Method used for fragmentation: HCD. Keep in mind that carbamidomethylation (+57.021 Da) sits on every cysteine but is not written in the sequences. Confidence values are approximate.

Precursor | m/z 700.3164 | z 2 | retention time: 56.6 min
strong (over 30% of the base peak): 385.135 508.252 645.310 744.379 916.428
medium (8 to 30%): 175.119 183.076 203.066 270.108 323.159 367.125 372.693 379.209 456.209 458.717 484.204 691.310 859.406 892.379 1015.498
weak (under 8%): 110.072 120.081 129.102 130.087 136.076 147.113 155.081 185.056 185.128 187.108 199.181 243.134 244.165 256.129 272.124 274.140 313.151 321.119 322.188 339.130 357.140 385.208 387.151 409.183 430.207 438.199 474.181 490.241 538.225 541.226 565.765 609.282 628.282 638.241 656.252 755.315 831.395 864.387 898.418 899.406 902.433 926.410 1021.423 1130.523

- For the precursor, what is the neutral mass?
  (m/z − 1.00728) × 2 = 1398.618 Da.

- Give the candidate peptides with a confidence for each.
  [Gln->pyro-Glu]-QASDVGDVHEGFR
Estimated probability: 0.99

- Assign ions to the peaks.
  y8 (916.428) | b4 (385.135) | y4 (508.252) | y5 (645.310) | y6 (744.379) | y3 (379.209) | a5 (456.209) | y8++ (458.717) | b4-H2O (367.125) | b5 (484.204) | y7 (859.406) | precursor-H2O++ (691.310) | y1 (175.119) | y6++ (372.693) | y9 (1015.498) | int SD (203.066) | b3 (270.108) | b9 (892.379) | b2 (183.076) | immonium H (110.072) | y11++ (609.282) | int DVG (272.124) | y10++ (565.765) | b10 (1021.423) | b7 (656.252) | b6 (541.226) | y7++ (430.207) | a4 (357.140) | y8-NH3 (899.406) | y10 (1130.523) | y2 (322.188) | a2 (155.081) | b7-H2O (638.241) | y8-H2O (898.418) | int SD-H2O (185.056) | a9 (864.387) | y5-NH3 (628.282) | immonium F (120.081) | y4-H2O (490.241) | int GDVH (409.183) | b8 (755.315) | int DVGD (387.151)

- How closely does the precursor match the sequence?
  Compared with the calculated m/z (700.3155), the error amounts to +1.3 ppm.

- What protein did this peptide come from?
  Gasdermin-A (GSDMA, Q96QA5), residues 246 to 258.

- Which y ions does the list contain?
  y1, y2, y3, y4, y5, y6, y7, y8, y9, y10 and y11.

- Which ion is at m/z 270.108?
  Identity of m/z 270.108: b3 - the first 3 residues (QAS), charge 1+.